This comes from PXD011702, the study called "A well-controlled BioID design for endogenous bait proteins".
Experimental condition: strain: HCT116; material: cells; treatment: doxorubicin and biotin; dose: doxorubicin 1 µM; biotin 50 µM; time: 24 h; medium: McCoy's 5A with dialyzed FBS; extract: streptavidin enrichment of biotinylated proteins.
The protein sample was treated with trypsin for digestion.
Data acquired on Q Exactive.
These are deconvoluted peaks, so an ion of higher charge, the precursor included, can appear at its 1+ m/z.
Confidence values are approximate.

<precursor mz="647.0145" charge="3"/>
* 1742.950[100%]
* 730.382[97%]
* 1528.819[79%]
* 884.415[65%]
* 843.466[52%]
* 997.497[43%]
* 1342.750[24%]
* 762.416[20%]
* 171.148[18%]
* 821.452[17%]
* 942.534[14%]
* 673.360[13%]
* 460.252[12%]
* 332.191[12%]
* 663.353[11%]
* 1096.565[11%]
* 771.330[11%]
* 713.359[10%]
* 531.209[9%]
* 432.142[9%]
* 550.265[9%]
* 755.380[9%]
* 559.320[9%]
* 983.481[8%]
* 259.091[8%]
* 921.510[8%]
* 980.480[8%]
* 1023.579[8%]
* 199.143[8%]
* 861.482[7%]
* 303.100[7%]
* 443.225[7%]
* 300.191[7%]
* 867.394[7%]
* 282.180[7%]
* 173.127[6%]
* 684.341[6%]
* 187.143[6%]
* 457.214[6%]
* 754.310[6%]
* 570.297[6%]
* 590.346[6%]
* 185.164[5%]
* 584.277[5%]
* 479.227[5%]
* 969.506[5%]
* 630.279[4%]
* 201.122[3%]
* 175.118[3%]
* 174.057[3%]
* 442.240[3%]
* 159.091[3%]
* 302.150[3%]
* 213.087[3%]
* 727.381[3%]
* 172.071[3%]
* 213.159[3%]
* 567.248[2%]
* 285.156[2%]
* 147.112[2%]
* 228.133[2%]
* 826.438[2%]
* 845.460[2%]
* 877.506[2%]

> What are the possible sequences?
LPDMLNAEIVLGNVQNAK - secure, 99%

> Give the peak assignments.
- 147.112: y1
- 172.071: GN internal
- 185.164: IV-CO internal
- 201.122: y2-NH3
- 213.087: PD internal
- 213.159: IV internal
- 228.133: LN internal
- 285.156: LGN internal
- 332.191: y3
- 442.240: y4-H2O
- 443.225: y4-NH3
- 457.214: b4
- 460.252: y4
- 559.320: y5
- 570.297: b5
- 673.360: y6
- 684.341: b6
- 713.359: y7-NH3
- 727.381: a7
- 730.382: y7
- 755.380: b7
- 826.438: y8-NH3
- 843.466: y8
- 867.394: b8-NH3
- 884.415: b8
- 942.534: y9
- 969.506: a9
- 980.480: b9-NH3
- 997.497: b9
- 1096.565: b10

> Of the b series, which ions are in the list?
b4, b5, b6, b7, b8, b9 and b10.